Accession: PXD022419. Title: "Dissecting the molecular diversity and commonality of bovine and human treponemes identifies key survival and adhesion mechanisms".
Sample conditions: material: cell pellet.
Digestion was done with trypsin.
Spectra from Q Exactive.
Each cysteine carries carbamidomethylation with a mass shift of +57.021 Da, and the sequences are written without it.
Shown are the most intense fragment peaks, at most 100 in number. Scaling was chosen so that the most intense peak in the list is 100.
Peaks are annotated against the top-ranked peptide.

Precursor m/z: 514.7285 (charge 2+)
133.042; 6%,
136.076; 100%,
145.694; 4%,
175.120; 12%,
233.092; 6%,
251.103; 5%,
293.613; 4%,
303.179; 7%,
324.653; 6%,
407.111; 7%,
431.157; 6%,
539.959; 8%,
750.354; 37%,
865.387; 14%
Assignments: 175.120: y1; 303.179: y3; 750.354: y7; 865.387: y8; 251.103: a2; 133.042: immonium C(cam); 136.076: immonium Y
Leading candidate: YDSSCIGAR
Assignment confidence: confident
Monoisotopic mass: 1027.4393 Da | Precursor mass error: +3.1 ppm | Bond coverage: 4 of 8 | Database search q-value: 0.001 | Source protein: AAA domain-containing protein (HMPREF9195_00252, A0AA87NRS5) | Protein positions: 230-238 | Measured neutral mass: 1027.442 Da